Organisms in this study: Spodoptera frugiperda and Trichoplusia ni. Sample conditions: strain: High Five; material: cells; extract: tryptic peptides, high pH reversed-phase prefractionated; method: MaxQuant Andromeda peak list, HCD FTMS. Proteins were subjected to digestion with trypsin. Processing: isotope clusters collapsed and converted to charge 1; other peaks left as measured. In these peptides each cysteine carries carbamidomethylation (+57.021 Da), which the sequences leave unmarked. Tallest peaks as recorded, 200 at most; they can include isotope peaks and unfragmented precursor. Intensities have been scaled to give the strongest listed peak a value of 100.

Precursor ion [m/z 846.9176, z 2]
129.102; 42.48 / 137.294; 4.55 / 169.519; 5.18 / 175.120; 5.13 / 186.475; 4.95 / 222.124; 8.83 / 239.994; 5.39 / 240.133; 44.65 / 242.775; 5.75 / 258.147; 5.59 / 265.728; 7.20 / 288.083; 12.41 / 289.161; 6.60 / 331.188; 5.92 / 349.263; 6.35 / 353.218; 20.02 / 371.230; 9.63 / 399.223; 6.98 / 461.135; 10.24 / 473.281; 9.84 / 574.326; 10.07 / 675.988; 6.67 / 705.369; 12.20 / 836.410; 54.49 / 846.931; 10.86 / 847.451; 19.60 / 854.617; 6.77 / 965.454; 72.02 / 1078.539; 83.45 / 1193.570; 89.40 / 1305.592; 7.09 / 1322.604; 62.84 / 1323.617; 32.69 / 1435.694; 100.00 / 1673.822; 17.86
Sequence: EKLEDLEMMTALNR
Assignment confidence: 0.99
Chemical formula: C70H121N19O25S2
Mass error: -0.9 ppm
Bonds covered: 11 of 13
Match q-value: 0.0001
Observed mass: 1691.821 Da
Order not fixed by the main ion series: E1-K2, A11-L12
Peaks accounted for:
  175.12 y1
  240.13 b2-H2O
  258.15 b2
  289.16 y2
  353.22 b3-H2O
  371.23 b3
  473.28 y4
  574.33 y5
  705.37 y6
  836.41 y7
  965.45 y8
  1078.54 y9
  1193.57 y10
  1305.59 y11-NH3
  1322.60 y11
  1323.62 y11 iso1
  1435.69 y12